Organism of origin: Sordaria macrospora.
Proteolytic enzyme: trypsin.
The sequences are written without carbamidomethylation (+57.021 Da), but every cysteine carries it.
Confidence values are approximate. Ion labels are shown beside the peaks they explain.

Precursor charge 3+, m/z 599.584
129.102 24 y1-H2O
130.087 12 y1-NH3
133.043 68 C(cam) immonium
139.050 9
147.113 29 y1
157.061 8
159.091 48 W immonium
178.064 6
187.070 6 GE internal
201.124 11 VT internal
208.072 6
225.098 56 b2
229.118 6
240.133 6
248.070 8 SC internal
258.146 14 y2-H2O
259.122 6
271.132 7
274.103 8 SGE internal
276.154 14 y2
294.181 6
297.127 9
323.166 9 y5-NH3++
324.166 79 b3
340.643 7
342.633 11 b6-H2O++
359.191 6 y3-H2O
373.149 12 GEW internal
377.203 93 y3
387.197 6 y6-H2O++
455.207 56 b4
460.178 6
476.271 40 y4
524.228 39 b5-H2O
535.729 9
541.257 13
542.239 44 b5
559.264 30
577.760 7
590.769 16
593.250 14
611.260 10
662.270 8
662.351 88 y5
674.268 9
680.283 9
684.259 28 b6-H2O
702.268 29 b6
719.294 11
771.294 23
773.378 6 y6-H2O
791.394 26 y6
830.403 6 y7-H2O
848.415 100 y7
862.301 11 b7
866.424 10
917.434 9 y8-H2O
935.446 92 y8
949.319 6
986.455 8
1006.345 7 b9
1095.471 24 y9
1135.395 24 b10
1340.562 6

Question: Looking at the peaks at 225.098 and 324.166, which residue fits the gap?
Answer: Difference 99.068, in line with valine (V) (residue mass 99.068).

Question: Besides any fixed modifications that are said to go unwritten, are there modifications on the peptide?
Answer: Negative.

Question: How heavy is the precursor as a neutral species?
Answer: From (m/z − 1.00728) × 3 we get 1795.730 Da.

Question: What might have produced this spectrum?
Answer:
#1 SHVMSCCSGEWVTEK: almost certain, 99%

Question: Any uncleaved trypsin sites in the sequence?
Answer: Missed cleavages: none.

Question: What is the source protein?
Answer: Polyketide synthase (SMACR_03130, A0A8S9A1B2), residues 283 to 297; number of other genes with the same peptide: 1.

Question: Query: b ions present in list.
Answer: b2, b3, b4, b5, b6, b7, b9 and b10.

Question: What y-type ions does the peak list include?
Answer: y1, y2, y3, y4, y5, y6, y7, y8 and y9.